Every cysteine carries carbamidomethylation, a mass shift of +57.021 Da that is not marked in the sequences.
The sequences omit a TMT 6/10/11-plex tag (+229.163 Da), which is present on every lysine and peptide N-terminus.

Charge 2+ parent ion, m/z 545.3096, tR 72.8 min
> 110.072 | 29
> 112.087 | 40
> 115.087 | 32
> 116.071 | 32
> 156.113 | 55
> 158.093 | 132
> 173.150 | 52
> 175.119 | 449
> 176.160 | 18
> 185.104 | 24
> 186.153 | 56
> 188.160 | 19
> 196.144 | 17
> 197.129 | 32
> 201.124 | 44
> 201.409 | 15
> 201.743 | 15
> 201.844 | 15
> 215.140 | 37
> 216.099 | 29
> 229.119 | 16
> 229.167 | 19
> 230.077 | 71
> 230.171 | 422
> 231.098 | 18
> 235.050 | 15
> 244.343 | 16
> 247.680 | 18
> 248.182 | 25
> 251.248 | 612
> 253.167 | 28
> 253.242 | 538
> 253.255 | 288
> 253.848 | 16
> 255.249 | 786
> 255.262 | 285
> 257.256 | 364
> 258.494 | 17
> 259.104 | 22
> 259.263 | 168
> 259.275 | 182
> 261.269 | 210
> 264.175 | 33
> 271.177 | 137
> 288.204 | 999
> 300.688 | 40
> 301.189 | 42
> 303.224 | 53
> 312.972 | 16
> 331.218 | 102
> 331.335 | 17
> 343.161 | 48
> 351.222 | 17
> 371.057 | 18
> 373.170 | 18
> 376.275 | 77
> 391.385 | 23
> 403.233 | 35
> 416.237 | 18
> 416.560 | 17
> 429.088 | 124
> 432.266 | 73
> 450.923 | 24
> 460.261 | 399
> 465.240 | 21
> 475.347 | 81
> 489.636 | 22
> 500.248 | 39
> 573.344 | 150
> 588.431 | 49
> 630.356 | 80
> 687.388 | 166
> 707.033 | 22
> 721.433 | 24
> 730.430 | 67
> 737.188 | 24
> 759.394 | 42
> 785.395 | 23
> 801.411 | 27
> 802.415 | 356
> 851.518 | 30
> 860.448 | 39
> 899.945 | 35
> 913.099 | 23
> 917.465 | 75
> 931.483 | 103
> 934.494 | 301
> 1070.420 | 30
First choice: TEINDLR 0.98
Modified residues: only the fixed ones
Mass error: +1.6 ppm
Matched intensity: 40%
Cleavages seen: 6 of 6
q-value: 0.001
Measured neutral mass: 1088.605 Da
Assignments: {"imm(R-NH3)": 112.087, "y1-NH3+": 158.093, "y1+": 175.119, "tag ion": 230.171, "y2-NH3+": 271.177, "y2+": 288.204, "a1+": 303.224, "b1+": 331.218, "internal-IND": 343.161, "y3+": 403.233, "a2+": 432.266, "b2+": 460.261, "y4-NH3+": 500.248, "b3+": 573.344, "y5+": 630.356, "b4+": 687.388, "y6+": 759.394, "b5-NH3+": 785.395, "b5+": 802.415}

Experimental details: Species: Cyprinodon variegatus. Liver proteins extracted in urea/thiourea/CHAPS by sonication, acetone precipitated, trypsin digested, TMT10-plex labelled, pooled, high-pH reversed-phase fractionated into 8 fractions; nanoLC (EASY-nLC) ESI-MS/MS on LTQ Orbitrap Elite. Sample details: run type: fraction series; material: liver; sex: male; TMT mix: 5 ethinyl estradiol 100 ng/L pools and 5 solvent control (DMSO) pools; time: 7 days exposure. The digesting enzyme was trypsin. Instrument for these spectra: LTQ Orbitrap Elite.